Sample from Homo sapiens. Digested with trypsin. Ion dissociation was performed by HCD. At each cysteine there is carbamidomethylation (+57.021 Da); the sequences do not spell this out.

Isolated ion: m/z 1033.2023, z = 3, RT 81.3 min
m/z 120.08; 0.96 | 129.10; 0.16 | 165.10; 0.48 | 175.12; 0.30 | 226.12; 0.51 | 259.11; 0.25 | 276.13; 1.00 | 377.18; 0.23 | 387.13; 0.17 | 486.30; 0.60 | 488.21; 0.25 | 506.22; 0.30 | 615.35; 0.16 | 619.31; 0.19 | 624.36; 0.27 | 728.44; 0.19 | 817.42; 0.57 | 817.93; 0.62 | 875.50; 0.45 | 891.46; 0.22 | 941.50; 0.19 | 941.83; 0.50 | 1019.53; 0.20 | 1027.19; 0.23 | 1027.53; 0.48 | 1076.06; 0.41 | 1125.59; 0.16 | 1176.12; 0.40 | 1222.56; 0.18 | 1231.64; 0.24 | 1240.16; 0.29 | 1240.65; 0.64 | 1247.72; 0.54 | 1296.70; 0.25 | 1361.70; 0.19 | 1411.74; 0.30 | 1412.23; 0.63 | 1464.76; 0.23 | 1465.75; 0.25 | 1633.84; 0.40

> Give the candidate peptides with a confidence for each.
FQTEIQTVNKQFPCEPFKFLEPTLR
Certainty: 99%
Also possible: -

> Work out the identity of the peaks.
120.08 immonium F, 175.12 y1, 259.11 b2-NH3, 276.13 b2, 377.18 b3, 387.13 PCE internal, 486.30 y4, 488.21 b4-H2O, 506.22 b4, 615.35 y5, 619.31 b5, 624.36 y10++, 728.44 y6, 817.42 y13++, 817.93 y13++ iso1, 875.50 y7, 1027.19 prec-H2O+++, 1027.53 prec-NH3+++, 1076.06 y17++, 1125.59 y18++, 1176.12 y19++, 1231.64 y20-NH3++, 1247.72 y10, 1296.70 y21++, 1411.74 y23++, 1412.23 y23++ iso1, 1464.76 b12, 1633.84 y13

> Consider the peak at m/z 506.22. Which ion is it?
The peak at m/z 506.22 is b4: the first 4 residues (FQTE), charge 1+.

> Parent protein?
Aspartate--tRNA ligase, cytoplasmic (DARS1, P14868), residues 321 to 345.